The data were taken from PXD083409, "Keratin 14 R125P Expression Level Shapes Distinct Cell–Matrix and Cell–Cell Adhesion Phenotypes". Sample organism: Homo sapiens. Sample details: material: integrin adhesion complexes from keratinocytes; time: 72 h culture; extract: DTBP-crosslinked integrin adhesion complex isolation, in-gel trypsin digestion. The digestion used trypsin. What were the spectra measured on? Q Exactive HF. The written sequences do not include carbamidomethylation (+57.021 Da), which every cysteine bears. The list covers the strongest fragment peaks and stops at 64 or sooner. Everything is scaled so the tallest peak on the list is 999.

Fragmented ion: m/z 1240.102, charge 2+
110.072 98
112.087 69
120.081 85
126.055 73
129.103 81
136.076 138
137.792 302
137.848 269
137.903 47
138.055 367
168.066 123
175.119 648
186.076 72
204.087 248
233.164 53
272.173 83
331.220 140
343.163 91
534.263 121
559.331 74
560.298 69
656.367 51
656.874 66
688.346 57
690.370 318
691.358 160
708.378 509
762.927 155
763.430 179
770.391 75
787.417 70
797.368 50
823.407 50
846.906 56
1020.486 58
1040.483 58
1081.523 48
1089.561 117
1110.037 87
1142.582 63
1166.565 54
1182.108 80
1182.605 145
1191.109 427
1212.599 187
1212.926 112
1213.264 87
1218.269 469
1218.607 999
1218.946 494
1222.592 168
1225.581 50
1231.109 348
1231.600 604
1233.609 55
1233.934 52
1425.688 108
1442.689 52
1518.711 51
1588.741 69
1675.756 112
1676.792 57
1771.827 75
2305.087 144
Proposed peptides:
1) FLGNQQVSYGQSLSFDYRVDR | 0.99
Modified residues: none
Molecular formula: C110H163N31O35
Monoisotopic mass: 2478.1928 Da
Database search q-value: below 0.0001
Protein: Laminin subunit gamma-2 (LAMC2, Q13753)
Species: Homo sapiens
Neutral mass: 2478.189 Da
Stretches of unproven order: N4-Q6, S8-Y9, G10-Q11, S12-F15, Y17-D20
Ions assigned: 175.119 (y1 +R) | 708.378 (y5) | 823.407 (y6 +D) | 1442.689 (y12) | 846.906 (y14(2+) +SY) | 1081.523 (y18(2+)) | 1110.037 (y19(2+) +G) | 1166.565 (y20(2+) +L) | 688.346 (b6) | 787.417 (b7 +V) | 1222.592 (b11) | 1771.827 (b16) | 2305.087 (b20) | 690.370 (y5-H2O) | 691.358 (y5-NH3) | 1040.483 (y8-NH3) | 1425.688 (y12-NH3) | 1588.741 (y13-NH3) | 1675.756 (y14-NH3) | 770.391 (b7-NH3) | 1020.486 (b9-NH3) | 233.164 (a2) | 1231.109 (p-H2O(2+)) | 1231.600 (p-NH3(2+)) | 112.087 (imm. R-NH3) | 120.081 (imm. F) | 136.076 (imm. Y)